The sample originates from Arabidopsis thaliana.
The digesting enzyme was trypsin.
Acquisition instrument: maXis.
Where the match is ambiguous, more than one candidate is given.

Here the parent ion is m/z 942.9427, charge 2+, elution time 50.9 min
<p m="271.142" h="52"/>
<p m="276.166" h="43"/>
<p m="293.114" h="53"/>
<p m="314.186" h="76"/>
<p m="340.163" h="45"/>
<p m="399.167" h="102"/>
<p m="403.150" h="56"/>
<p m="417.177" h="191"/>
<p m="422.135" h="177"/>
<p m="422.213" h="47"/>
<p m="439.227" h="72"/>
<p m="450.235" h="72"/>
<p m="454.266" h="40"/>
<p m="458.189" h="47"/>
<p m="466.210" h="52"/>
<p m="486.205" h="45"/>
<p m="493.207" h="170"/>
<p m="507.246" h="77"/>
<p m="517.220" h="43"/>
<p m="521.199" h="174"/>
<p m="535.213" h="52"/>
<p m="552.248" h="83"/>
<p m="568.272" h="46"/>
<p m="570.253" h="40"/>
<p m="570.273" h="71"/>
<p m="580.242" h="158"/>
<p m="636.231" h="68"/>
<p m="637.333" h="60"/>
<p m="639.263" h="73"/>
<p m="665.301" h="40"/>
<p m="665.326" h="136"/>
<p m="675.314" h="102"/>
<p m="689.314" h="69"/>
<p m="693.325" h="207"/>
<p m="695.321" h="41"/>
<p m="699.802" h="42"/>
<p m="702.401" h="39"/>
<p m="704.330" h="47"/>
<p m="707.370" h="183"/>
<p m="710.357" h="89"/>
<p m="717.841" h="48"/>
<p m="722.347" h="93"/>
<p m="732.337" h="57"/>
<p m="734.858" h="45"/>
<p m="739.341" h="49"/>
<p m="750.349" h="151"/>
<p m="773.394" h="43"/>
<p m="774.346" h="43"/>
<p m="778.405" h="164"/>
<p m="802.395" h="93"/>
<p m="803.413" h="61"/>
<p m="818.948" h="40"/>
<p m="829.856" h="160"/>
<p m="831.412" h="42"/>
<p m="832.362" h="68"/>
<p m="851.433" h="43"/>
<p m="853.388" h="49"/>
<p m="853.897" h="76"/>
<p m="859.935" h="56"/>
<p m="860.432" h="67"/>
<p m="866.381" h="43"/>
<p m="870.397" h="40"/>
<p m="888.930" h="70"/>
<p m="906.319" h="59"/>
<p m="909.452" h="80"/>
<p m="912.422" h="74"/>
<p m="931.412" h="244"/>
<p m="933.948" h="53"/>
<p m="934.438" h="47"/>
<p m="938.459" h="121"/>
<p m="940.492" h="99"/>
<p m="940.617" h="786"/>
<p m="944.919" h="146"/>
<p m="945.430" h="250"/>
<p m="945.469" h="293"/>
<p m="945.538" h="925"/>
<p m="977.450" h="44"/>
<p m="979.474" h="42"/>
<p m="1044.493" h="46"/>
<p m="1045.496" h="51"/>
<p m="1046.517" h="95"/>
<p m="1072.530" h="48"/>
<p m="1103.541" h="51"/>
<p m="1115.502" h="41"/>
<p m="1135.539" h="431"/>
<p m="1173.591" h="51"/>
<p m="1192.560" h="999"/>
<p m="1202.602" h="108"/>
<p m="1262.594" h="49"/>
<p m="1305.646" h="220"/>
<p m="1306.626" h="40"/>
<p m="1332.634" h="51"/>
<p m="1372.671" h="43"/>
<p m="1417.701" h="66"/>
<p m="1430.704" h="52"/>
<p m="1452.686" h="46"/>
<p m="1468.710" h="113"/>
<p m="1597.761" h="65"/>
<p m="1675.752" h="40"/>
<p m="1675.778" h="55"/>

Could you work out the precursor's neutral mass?
Computed: 1883.871 Da. Method: (m/z − 1.00728) × 2.

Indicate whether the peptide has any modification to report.
Negative.

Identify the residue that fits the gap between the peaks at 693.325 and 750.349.
Spacing 57.024 -> glycine (G), residue mass 57.021.

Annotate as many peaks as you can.
- y12, 1192.560
- y11, 1135.539
- y13, 1305.646
- b5, 693.325
- b3, 417.177
- y7, 707.370
- y8, 778.405
- b4, 580.242
- b6, 750.349
- a5, 665.326
- y14, 1468.710
- b5-H2O, 675.314
- b3-H2O, 399.167
- a6, 722.347
- a4, 552.248
- y9, 909.452
- internal TEYL, 507.246
- y4, 450.235
- y15, 1597.761
- b6-H2O, 732.337
- prec-H2O++, 933.948
- prec-NH3++, 934.438
- y11++, 568.272
- y14++, 734.858
- y2, 276.166

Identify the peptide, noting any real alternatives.
- WTEYLGPEMAASVSSTR: 0.99

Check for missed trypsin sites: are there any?
Zero missed sites.